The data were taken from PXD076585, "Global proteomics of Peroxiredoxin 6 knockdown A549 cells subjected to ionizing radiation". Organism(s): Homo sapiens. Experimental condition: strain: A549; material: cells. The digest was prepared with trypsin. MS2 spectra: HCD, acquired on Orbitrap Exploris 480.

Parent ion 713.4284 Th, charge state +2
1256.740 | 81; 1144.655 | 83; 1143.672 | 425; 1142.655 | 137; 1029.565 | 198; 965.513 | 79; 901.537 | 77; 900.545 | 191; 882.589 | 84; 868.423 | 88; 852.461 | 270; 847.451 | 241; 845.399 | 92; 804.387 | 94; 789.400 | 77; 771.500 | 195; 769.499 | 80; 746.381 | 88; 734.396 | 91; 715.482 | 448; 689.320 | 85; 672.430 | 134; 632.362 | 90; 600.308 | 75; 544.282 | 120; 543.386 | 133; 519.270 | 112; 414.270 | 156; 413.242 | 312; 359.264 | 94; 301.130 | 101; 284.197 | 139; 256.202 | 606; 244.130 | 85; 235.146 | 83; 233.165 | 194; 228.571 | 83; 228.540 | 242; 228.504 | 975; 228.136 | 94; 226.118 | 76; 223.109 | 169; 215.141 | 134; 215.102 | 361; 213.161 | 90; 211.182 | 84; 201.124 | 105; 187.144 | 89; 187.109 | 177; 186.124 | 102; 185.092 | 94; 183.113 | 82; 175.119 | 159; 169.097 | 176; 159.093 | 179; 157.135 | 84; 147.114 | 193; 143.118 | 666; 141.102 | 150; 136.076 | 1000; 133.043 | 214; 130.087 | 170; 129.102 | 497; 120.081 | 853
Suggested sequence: [Carbamidomethyl]-LLEMILNKPGLK
Estimated confidence: toss-up
Other candidates: none close
Identified fragments: y1 at 147.114; y4 at 414.270; y7 at 769.499; y8 at 882.589; y10 at 1142.655; b2 at 284.197; b3 at 413.242; b4 at 544.282; y1-H2O at 129.102; y1-NH3 at 130.087; a1 at 143.118; a2 at 256.202